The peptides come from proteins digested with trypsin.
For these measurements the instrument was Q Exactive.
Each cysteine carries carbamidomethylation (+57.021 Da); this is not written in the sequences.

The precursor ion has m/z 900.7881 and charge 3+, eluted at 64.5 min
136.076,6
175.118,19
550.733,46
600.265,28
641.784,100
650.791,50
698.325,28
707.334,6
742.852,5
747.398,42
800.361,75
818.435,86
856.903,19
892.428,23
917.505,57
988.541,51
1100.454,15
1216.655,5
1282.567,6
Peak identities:
747.398: y7
818.435: y8 +A
917.505: y9 +V
988.541: y10 +A
1216.655: y12 +DL
1100.454: b10
550.733: b10++
600.265: b11++ +V
650.791: b12++ +T
707.334: b13++ +I
742.852: b14++ +A
800.361: b15++ +D
856.903: b16++ +L
892.428: b17++ +A
1282.567: b12-H2O
641.784: b12-H2O++
698.325: b13-H2O++
Peptide: TSHRSGETEDVTIADLAVATNSGQIK 0.90
Mods: none
Chemical formula: C111H186N34O44
Precursor mass error: +2.3 ppm
Backbone bonds with an ion: 10 of 25
Measured neutral mass: 2699.342 Da
Order not fixed by the main ion series: T1-D10, T20-K26